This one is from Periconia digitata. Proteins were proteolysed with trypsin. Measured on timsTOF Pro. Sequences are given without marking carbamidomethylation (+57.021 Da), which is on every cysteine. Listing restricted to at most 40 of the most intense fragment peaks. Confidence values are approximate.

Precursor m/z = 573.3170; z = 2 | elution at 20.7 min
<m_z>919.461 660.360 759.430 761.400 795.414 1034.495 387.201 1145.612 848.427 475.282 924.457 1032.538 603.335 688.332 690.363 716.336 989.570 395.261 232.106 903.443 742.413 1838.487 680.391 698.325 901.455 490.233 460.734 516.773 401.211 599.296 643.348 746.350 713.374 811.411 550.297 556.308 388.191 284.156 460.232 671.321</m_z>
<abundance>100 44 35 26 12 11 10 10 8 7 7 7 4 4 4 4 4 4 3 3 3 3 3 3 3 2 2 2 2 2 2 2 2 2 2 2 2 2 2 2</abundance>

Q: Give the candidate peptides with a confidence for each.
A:
1. IICVGQTGLGK	99%

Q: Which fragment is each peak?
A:
- y9, 919.461
- y7, 660.360
- y8, 759.430
- b3, 387.201
- y5, 475.282
- y10, 1032.538
- y6, 603.335
- y10 2+, 516.773
- b8-H2O, 811.411
- y9 2+, 460.232

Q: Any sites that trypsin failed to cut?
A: Zero.

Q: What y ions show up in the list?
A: y5, y6, y7, y8, y9 and y10.

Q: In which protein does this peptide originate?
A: Septin-type G domain-containing protein (PDIGIT_LOCUS11857, A0A9W4UL99), residues 40 to 50.